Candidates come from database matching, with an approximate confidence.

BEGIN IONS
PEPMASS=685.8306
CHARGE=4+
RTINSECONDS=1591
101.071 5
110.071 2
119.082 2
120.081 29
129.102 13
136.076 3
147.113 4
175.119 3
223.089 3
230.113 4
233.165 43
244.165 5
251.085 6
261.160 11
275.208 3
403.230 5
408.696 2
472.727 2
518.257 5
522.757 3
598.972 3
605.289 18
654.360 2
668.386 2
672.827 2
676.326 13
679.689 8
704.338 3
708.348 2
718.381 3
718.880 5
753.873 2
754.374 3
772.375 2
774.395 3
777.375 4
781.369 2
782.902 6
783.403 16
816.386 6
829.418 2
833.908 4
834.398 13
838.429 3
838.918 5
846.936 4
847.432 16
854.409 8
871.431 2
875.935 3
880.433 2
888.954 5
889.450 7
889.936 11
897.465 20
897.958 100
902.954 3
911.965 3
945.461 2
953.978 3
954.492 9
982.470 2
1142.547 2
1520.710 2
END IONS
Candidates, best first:
- FCLPNSHVMIHQVSGGAQGTASDVER (prob. 99%)
Elemental formula: C115H182N36O38S2
Calculated mass: 2739.2857 Da
Error: +2.8 ppm
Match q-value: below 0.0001
Protein: ATP-dependent Clp protease proteolytic subunit (clpP, B2UQZ2)
Position in protein: 126-151
Measured neutral mass: 2739.293 Da
Peak labels:
101.07 imm Q
110.07 imm H
120.08 imm F
175.12 y1
223.09 a2
230.11 GTA internal
251.09 b2
403.23 y3
408.70 y8-H2O++
472.73 y9-H2O++
518.26 y4
605.29 y5
676.33 y6
704.34 b12++
753.87 b13++
754.37 b13++ isotope
777.38 y7
816.39 y8-H2O
834.40 y8
854.41 b16++
889.94 b17++
982.47 b19++
1142.55 b10

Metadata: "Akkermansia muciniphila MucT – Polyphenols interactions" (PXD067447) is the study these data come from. Species of origin: Akkermansia muciniphila ATCC BAA-835. Conditions of this sample: strain: MucT (ATCC BAA-835); material: cells; medium: basal medium; treatment: vehicle control; time: 12 h. The digest was prepared with trypsin. The fragmentation method was HCD, and the measurements were made on Orbitrap Exploris 480.